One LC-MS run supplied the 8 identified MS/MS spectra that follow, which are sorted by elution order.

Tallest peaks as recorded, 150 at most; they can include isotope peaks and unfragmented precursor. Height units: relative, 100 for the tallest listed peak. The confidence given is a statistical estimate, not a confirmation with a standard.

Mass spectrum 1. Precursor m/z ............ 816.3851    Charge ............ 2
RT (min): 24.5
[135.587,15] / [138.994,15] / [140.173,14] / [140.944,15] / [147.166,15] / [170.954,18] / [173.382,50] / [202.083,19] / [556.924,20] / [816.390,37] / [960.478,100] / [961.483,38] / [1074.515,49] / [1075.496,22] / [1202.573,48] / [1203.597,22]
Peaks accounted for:
m/z 202.083: b2
m/z 816.390: parent²⁺
m/z 960.478: y9
m/z 961.483: y9 13C
m/z 1074.515: y10
m/z 1202.573: y12
Possible sequences: {"NSDLGANPTNDGSTIR": "90%"}

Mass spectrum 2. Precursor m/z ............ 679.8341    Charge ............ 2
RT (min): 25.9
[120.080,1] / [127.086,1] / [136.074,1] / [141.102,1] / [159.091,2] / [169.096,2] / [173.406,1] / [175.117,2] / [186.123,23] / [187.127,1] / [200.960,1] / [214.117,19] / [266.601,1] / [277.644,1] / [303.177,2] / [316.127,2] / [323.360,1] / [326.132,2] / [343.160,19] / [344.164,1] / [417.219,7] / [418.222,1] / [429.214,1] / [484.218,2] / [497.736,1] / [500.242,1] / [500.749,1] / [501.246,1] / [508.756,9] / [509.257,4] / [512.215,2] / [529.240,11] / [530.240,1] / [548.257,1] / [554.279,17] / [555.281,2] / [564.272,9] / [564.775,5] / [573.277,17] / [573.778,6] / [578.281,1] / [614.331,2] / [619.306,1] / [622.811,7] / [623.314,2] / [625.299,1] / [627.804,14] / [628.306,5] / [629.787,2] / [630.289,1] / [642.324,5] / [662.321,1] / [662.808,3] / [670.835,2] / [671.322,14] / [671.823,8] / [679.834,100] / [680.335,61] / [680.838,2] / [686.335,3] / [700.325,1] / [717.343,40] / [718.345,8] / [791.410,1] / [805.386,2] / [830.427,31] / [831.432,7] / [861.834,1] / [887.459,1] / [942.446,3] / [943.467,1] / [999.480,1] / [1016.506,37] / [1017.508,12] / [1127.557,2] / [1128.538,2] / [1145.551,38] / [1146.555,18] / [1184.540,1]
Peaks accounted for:
m/z 136.074: immonium Y
m/z 159.091: immonium W
m/z 175.117: y1
m/z 186.123: a2
m/z 187.127: a2 13C
m/z 214.117: b2
m/z 277.644: y5²⁺
m/z 303.177: y3
m/z 316.127: internal EW
m/z 326.132: b3-NH3
m/z 343.160: b3
m/z 344.164: b3 13C
m/z 417.219: y4
m/z 418.222: y4 13C
m/z 429.214: internal EWL
m/z 500.242: y8-NH3²⁺
m/z 501.246: a4
m/z 508.756: y8²⁺
m/z 509.257: y8²⁺ 13C
m/z 512.215: b4-NH3
m/z 529.240: b4
m/z 530.240: b4 13C
m/z 548.257: b9-H2O²⁺
m/z 554.279: y5
m/z 555.281: y5 13C
m/z 564.272: y9-H2O²⁺
m/z 564.775: y9-H2O²⁺ 13C
m/z 573.277: y9²⁺
m/z 573.778: y9²⁺ 13C
m/z 614.331: a5
m/z 622.811: y10²⁺
m/z 623.314: y10²⁺ 13C
m/z 625.299: b5-NH3
m/z 642.324: b5
m/z 671.322: parent-NH3²⁺
m/z 671.823: parent-NH3²⁺ 13C
m/z 679.834: parent²⁺
m/z 680.335: parent²⁺ 13C
m/z 680.838: parent²⁺ 13C2
m/z 717.343: y6
m/z 718.345: y6 13C
m/z 805.386: b6
m/z 830.427: y7
m/z 831.432: y7 13C
m/z 942.446: b7
m/z 999.480: y8-NH3
m/z 1016.506: y8
m/z 1017.508: y8 13C
m/z 1145.551: y9
m/z 1146.555: y9 13C
m/z 1184.540: b10
Possible sequences: {"NVEWLYHNGAR": "99%"}

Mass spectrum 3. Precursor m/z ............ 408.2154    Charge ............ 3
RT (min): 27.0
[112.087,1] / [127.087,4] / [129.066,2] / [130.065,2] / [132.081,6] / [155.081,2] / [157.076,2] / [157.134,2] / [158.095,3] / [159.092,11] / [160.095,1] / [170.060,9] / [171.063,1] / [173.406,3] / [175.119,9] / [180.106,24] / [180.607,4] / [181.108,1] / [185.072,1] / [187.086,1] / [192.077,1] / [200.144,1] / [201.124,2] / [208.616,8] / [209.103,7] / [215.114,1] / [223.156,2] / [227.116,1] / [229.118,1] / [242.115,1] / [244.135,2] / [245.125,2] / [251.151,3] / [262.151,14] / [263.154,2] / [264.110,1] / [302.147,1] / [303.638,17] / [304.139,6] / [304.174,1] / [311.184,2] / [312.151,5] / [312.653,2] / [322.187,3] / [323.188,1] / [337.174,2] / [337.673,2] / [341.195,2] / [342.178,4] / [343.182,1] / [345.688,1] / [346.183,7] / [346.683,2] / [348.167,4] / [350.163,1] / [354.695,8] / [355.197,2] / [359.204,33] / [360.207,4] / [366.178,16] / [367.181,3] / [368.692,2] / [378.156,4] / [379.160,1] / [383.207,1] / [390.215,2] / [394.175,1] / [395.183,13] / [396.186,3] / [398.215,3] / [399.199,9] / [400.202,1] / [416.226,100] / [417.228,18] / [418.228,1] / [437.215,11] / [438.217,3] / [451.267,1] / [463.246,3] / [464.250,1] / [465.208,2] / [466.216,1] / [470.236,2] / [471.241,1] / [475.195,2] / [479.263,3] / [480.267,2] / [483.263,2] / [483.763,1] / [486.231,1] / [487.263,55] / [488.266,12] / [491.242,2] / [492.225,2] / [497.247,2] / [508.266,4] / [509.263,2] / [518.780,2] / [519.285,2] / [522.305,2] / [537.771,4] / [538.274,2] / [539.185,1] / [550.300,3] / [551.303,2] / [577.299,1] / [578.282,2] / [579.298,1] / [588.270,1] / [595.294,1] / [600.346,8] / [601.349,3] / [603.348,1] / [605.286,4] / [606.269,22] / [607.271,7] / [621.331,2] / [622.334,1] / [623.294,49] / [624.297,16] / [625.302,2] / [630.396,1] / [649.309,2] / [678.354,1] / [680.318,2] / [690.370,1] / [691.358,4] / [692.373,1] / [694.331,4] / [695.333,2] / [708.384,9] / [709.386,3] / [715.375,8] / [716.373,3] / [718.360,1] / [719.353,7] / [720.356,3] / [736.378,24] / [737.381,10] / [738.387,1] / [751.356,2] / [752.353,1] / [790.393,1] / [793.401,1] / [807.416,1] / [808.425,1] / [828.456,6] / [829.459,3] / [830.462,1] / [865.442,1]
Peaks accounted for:
m/z 112.087: immonium R-NH3
m/z 127.087: internal GP-CO
m/z 129.066: internal AG
m/z 155.081: internal GP
m/z 158.095: y1-NH3
m/z 159.092: immonium W
m/z 160.095: immonium W 13C
m/z 175.119: y1
m/z 180.106: y3²⁺
m/z 180.607: y3²⁺ 13C
m/z 181.108: internal AH-CO
m/z 201.124: internal LD-CO
m/z 208.616: y4²⁺
m/z 209.103: internal AH
m/z 223.156: internal HL-CO
m/z 229.118: internal LD
m/z 242.115: internal GPS
m/z 244.135: y5²⁺
m/z 245.125: y2-NH3
m/z 251.151: internal HL
m/z 262.151: y2
m/z 263.154: y2 13C
m/z 312.151: b5²⁺
m/z 312.653: b5²⁺ 13C
m/z 322.187: internal AHL
m/z 323.188: internal AHL 13C
m/z 341.195: y3-H2O
m/z 342.178: y3-NH3
m/z 343.182: y3-NH3 13C
m/z 359.204: y3
m/z 360.207: y3 13C
m/z 366.178: internal HLD
m/z 367.181: internal HLD 13C
m/z 368.692: b6²⁺
m/z 395.183: b3
m/z 396.186: b3 13C
m/z 398.215: y4-H2O
m/z 399.199: y4-NH3
m/z 400.202: y4-NH3 13C
m/z 416.226: y4
m/z 417.228: y4 13C
m/z 418.228: y4 13C2
m/z 437.215: internal AHLD
m/z 438.217: internal AHLD 13C
m/z 470.236: y5-NH3
m/z 471.241: y5-NH3 13C
m/z 479.263: internal HLDI
m/z 483.263: y9²⁺
m/z 483.763: y9²⁺ 13C
m/z 487.263: y5
m/z 488.266: y5 13C
m/z 508.266: b4
m/z 518.780: y10²⁺
m/z 519.285: y10²⁺ 13C
m/z 600.346: y6
m/z 601.349: y6 13C
m/z 605.286: b5-H2O
m/z 623.294: b5
m/z 624.297: b5 13C
m/z 625.302: b5 13C2
m/z 708.384: a6
m/z 709.386: a6 13C
m/z 715.375: y7
m/z 716.373: y7 13C
m/z 736.378: b6
m/z 737.381: b6 13C
m/z 738.387: b6 13C2
m/z 807.416: b7
m/z 808.425: b7 13C
m/z 828.456: y8
m/z 829.459: y8 13C
m/z 830.462: y8 13C2
Possible sequences: {"WAHLDIAGPSR": "99%"}

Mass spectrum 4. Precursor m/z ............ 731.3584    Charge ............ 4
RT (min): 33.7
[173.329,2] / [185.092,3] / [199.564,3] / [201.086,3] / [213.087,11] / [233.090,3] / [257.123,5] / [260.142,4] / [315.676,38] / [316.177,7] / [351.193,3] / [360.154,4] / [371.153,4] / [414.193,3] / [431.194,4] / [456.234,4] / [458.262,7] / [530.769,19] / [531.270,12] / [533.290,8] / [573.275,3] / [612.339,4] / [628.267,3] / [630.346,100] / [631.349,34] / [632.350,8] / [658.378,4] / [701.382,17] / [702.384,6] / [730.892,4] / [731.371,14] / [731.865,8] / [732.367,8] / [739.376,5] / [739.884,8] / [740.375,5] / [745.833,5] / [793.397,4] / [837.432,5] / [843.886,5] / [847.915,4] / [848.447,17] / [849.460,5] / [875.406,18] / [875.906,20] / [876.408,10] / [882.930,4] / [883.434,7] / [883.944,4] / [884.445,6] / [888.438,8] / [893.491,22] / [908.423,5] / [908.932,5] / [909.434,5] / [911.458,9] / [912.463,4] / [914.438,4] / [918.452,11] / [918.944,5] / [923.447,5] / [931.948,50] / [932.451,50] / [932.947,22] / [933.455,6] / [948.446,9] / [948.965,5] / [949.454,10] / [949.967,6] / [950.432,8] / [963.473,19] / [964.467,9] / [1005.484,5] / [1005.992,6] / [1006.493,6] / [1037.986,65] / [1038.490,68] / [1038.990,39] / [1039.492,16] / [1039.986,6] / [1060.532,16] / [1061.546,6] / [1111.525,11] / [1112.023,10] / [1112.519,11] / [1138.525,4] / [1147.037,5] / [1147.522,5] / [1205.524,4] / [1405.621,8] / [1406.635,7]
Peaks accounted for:
m/z 185.092: internal PD-CO
m/z 213.087: internal PD
m/z 260.142: b2
m/z 315.676: y6²⁺
m/z 316.177: y6²⁺ 13C
m/z 351.193: y7²⁺
m/z 360.154: internal PDF
m/z 371.153: internal PGDT
m/z 431.194: internal PDFA
m/z 458.262: y4-H2O
m/z 530.769: y10²⁺
m/z 531.270: y10²⁺ 13C
m/z 533.290: y5
m/z 573.275: b5
m/z 612.339: y6-H2O
m/z 630.346: y6
m/z 631.349: y6 13C
m/z 632.350: y6 13C2
m/z 701.382: y7
m/z 702.384: y7 13C
m/z 848.447: y8
m/z 875.406: b15²⁺
m/z 875.906: b15²⁺ 13C
m/z 876.408: b15²⁺ 13C2
m/z 888.438: y24³⁺
m/z 931.948: b16²⁺
m/z 932.451: b16²⁺ 13C
m/z 932.947: b16²⁺ 13C2
m/z 933.455: b16²⁺ 13C3
m/z 963.473: y9
m/z 1037.986: b18²⁺
m/z 1038.490: b18²⁺ 13C
m/z 1038.990: b18²⁺ 13C2
m/z 1039.492: b18²⁺ 13C3
m/z 1060.532: y10
m/z 1111.525: b19²⁺
m/z 1112.023: b19²⁺ 13C
m/z 1112.519: b19²⁺ 13C2
m/z 1138.525: b20-NH3²⁺
m/z 1147.037: b20²⁺
m/z 1205.524: b10
m/z 1405.621: b12
m/z 1406.635: b12 13C
Possible sequences: {"MKPTDM[Oxidation]LDQESLKTDIPDFAPGDTLK": "90%"}

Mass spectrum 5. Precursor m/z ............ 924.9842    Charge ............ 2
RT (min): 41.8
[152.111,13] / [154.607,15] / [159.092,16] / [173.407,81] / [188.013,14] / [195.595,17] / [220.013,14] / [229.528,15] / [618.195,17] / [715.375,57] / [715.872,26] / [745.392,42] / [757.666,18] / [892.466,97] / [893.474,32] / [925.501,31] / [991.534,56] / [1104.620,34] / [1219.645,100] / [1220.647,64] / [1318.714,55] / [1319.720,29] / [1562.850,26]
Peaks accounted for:
m/z 159.092: immonium W
m/z 745.392: y7
m/z 892.466: y8
m/z 893.474: y8 13C
m/z 991.534: y9
m/z 1104.620: y10
m/z 1219.645: y11
m/z 1220.647: y11 13C
m/z 1318.714: y12
m/z 1319.720: y12 13C
Possible sequences: {"WTATAVDLVFGANSQLR": "90%"}

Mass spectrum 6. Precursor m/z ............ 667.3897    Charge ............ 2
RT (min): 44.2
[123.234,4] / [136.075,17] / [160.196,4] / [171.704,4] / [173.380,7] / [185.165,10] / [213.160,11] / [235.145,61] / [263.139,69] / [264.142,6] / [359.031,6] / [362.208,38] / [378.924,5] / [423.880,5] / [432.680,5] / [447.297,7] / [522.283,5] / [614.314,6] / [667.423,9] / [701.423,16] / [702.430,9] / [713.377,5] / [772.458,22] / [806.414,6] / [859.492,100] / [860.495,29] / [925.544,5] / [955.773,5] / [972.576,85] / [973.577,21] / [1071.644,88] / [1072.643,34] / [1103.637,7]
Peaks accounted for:
m/z 136.075: immonium Y
m/z 185.165: internal VI-CO
m/z 213.160: internal VI
m/z 235.145: a2
m/z 263.139: b2
m/z 264.142: b2 13C
m/z 362.208: b3
m/z 701.423: y6
m/z 702.430: y6 13C
m/z 772.458: y7
m/z 859.492: y8
m/z 860.495: y8 13C
m/z 972.576: y9
m/z 973.577: y9 13C
m/z 1071.644: y10
m/z 1072.643: y10 13C
Possible sequences: {"YVVISAIDNLVK": "90%"}

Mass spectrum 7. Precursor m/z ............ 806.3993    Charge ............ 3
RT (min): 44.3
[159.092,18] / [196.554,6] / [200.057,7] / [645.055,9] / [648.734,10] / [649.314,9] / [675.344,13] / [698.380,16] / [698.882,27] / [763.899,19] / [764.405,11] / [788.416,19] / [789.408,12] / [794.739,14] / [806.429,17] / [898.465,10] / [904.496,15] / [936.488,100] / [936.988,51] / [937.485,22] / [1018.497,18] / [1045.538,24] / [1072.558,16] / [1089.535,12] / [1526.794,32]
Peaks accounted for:
m/z 159.092: immonium W
m/z 763.899: y13²⁺
m/z 764.405: y13²⁺ 13C
m/z 898.465: y7
m/z 936.488: y16²⁺
m/z 936.988: y16²⁺ 13C
m/z 937.485: y16²⁺ 13C2
m/z 1045.538: y8
m/z 1072.558: y19²⁺
m/z 1526.794: y13
Possible sequences: {"WSNGTPFTPADVVFTFDM[Oxidation]LKK": "90%"}

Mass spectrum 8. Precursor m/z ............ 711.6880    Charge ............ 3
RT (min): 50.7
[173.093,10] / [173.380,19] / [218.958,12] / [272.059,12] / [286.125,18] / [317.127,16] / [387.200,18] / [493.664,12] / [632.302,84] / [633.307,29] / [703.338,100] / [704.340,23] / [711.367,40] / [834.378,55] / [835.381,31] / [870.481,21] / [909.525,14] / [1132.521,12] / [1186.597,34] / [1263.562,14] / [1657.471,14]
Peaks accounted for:
m/z 173.093: b2
m/z 286.125: b3-H2O
m/z 317.127: internal MAN
m/z 387.200: y3
m/z 632.302: y6
m/z 633.307: y6 13C
m/z 703.338: y7
m/z 704.340: y7 13C
m/z 834.378: y8
m/z 835.381: y8 13C
m/z 870.481: b9
m/z 1186.597: b12
m/z 1263.562: y12
Possible sequences: {"ATMSPVVAIMANLMAGSTPDR": "90%"}

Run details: The sample derives from Ferrimicrobium acidiphilum DSM 19497. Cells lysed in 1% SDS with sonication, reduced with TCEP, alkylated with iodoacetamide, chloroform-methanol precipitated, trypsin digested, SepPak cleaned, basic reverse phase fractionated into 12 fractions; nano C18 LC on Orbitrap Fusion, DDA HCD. Sample conditions: strain: DSM 19497; material: cells. Protease: trypsin. Mass spectrometer Orbitrap Fusion, fragmentation HCD.